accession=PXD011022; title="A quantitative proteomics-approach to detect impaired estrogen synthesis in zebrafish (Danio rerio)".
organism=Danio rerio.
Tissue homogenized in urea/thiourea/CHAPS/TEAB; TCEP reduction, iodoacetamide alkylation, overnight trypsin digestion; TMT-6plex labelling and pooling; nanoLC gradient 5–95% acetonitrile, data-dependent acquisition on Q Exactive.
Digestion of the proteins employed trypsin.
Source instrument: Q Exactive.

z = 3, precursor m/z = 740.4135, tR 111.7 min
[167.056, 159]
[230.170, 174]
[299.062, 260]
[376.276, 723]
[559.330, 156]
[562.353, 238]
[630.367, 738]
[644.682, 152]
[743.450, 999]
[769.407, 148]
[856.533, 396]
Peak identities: 230.170 (cleaved tag), 376.276 (y1), 559.330 (b3), 562.353 (y2), 630.367 (b4), 743.450 (b5), 856.533 (b6)
Potential peptides:
#1 (tmt)-ESLAILAETGLENSWK(tmt): probable, 90%
Elemental formula: C94[13C]8H165N21[15N]2O31
Precursor mass error: -2.9 ppm
Explained intensity: 83%
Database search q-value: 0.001
Species: Danio rerio
Neutral mass: 2218.219 Da